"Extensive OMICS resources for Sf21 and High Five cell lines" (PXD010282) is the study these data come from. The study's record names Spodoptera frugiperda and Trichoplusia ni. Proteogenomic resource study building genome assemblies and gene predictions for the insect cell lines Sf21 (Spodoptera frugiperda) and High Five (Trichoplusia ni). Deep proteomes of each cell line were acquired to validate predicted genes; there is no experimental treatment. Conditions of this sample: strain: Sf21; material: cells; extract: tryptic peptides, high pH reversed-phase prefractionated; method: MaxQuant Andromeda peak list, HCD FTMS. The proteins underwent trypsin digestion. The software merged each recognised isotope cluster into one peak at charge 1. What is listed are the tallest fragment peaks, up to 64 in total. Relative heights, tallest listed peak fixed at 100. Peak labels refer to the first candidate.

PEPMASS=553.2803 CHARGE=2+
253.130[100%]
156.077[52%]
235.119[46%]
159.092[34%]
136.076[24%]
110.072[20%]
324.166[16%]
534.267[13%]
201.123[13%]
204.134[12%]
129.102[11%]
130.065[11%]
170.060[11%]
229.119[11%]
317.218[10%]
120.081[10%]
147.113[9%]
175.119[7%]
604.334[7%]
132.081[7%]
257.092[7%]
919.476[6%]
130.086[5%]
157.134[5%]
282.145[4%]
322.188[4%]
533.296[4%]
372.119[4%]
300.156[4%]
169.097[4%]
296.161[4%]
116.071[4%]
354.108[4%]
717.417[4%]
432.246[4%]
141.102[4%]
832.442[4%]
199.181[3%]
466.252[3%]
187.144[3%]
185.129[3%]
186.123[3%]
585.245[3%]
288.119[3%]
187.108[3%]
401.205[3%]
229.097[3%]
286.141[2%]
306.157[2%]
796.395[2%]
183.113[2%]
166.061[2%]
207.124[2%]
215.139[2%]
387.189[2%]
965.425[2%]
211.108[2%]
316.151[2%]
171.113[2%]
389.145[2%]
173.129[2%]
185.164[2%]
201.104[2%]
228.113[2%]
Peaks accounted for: y1+ 147.113; y2+ 204.134; y3+ 317.218; y4+ 432.246; y5+ 533.296; y6+ 604.334; y7+ 717.417; y8+ 832.442; y9+ 919.476; b3+ 389.145; y1-H2O+ 129.102; y1-NH3+ 130.086; y2-H2O+ 186.123; y2-NH3+ 187.108; imm. W 159.092
Proposed sequence: WSDLATDIGK
Confidence in the match: almost certain
Chemical formula: C49H76N12O17; Calculated mass: 1104.5451 Da; Mass error: +0.8 ppm; Matched intensity: 21%; Bonds covered: 9 of 9; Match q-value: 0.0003; Neutral mass: 1104.546 Da; Residues the ladder does not order: none